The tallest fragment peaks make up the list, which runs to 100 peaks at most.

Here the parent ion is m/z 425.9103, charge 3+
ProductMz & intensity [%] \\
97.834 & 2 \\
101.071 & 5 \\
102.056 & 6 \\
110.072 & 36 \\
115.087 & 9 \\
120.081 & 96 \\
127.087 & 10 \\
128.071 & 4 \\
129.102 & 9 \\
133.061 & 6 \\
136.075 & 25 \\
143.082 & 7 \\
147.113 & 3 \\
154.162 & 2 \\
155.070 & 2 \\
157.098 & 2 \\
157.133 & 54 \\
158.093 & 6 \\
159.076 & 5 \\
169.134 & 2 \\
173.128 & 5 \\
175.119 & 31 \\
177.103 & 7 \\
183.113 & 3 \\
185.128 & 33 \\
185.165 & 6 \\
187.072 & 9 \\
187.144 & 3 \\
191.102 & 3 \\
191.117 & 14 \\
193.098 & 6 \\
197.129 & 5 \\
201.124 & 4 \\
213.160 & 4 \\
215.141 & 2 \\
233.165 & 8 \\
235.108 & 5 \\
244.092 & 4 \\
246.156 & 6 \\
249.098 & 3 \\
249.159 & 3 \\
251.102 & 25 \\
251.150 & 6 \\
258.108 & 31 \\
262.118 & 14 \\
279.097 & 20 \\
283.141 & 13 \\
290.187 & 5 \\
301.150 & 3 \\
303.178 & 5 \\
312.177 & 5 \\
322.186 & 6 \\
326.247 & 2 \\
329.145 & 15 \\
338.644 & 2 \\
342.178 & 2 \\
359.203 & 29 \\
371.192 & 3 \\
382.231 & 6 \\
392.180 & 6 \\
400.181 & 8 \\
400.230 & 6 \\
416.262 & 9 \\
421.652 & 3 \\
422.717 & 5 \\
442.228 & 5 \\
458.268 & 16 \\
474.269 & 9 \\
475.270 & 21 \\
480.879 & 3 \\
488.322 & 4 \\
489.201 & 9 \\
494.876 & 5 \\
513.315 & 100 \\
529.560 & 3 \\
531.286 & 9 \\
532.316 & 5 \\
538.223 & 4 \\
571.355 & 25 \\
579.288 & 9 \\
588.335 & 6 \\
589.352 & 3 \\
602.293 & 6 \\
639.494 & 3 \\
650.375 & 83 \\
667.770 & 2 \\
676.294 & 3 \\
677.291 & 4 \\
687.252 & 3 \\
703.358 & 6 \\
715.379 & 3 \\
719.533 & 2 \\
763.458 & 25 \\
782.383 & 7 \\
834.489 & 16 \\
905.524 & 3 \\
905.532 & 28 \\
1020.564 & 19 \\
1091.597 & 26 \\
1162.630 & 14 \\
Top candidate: LAADAALHPLQR (99%)
Molecular formula: C56H94N18O16
Precursor error: -0.4 ppm
Matched intensity: 51%
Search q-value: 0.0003
Measured neutral mass: 1274.709 Da
Fragment assignments:
101.071 → Imm-Q
110.072 → Imm-H
115.087 → int. AA-CO
143.082 → int. AA
157.133 → a2
158.093 → y1-NH3
159.076 → int. AD-CO
175.119 → y1
185.128 → b2
187.072 → int. AD
251.150 → int. LH
258.108 → int. AAD
303.178 → y2
322.186 → int. ALH
329.145 → int. AADA
371.192 → b4
382.231 → y6²⁺
416.262 → y3
442.228 → b5
513.315 → y4
650.375 → y5
763.458 → y6
834.489 → y7
905.532 → y8
1020.564 → y9
1091.597 → y10
1162.630 → y11

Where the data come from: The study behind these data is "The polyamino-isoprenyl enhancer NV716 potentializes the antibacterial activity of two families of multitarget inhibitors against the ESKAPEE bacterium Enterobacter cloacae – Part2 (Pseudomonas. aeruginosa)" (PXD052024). The sample analysed here came from Pseudomonas aeruginosa BWHPSA046. The sample was digested using trypsin. Which instrument? Q Exactive Plus. Peaks come from MaxQuant's processed lists, in which most multiply charged fragments are given as 1+.